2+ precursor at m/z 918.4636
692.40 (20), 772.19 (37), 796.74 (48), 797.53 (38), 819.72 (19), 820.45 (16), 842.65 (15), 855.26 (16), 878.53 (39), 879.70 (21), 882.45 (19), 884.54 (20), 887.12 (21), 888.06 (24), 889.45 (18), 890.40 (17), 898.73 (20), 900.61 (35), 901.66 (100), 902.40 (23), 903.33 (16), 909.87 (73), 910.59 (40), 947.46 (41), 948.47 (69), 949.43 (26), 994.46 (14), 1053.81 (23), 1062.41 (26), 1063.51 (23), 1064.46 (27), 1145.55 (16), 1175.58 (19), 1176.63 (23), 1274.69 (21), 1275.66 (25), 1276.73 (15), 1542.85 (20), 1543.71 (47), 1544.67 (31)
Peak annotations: 692.40 = y6+, 947.46 = y8+ +VR, 1062.41 = y9+ +D, 1175.58 = y10+ +L, 1274.69 = y11+ +V, 796.74 = y14++ +GFI, 889.45 = b8+, 1542.85 = b14+, 772.19 = b14++, 909.87 = prec-H2O++
Proposed sequence: EDGFIVLDVRPEGDFK (0.90)
Molecular formula: C83H126N20O27
Error: +1.4 ppm
Backbone bonds with an ion: 7 of 15
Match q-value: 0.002
Protein's organism: Ceratopteris richardii
Residues whose order the peaks leave open: E1-D2, G3-I5, V9-R10, P11-D14, F15-K16

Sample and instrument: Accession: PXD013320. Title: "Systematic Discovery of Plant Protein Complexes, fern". organism=Ceratopteris richardii. Conditions of this sample: run type: fraction series; material: frond extract; extract: native extract, size exclusion chromatography. Cleavage enzyme: trypsin. Run on Orbitrap Fusion. MS2 resolution: low (0.5 m/z tolerance).